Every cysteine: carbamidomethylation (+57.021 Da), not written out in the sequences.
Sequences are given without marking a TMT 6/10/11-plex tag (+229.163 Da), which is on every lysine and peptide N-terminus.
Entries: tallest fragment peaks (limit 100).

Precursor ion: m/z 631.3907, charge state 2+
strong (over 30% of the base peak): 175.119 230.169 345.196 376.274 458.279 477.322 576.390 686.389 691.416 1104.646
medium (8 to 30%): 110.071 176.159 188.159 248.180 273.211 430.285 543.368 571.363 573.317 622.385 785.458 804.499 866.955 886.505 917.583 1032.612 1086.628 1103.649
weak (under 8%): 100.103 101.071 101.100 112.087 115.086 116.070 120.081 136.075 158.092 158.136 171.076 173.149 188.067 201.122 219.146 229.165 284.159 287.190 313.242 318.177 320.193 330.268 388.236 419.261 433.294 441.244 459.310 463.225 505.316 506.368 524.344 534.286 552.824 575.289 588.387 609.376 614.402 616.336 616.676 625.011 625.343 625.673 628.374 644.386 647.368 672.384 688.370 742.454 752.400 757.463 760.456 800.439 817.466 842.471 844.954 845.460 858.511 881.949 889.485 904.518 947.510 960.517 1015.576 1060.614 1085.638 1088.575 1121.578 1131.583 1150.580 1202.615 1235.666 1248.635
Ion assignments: y1 +K 376.274, y2 +T 477.322, y3 +V 576.390, y4 +D 691.416, y5 +L 804.499, y6 +L 917.583, b1 +D 345.196, b2 +L 458.279, b3 +L 571.363, b4 +D 686.389, b5 +V 785.458, b6 +T 886.505, y2-18 459.310, a2 430.285, a3 543.368, a5 757.463, a6 858.511, parent-18^2+ 622.385, int VT 201.122, tag ion 230.169
Possible sequences:
1. DLLDVTK (secure, 99%)
PTMs: only the fixed ones | Formula: C51[13C]8H102N10[15N]2O17 | Monoisotopic mass: 1260.7695 Da | Share of listed intensity explained: 57% | Bonds covered: 6 of 6 | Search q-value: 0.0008 | Source protein: Kinesin-like protein (NEMVEDRAFT_v1g227907, A7RG40) | Organism: Nematostella vectensis | Order not shown by the fragments: none

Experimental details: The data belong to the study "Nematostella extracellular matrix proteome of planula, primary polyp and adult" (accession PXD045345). Organism: Nematostella vectensis. Sample details: material: decellularized mesoglea (extracellular matrix). Enzymatic digestion was performed using trypsin. What were the spectra measured on? Q Exactive.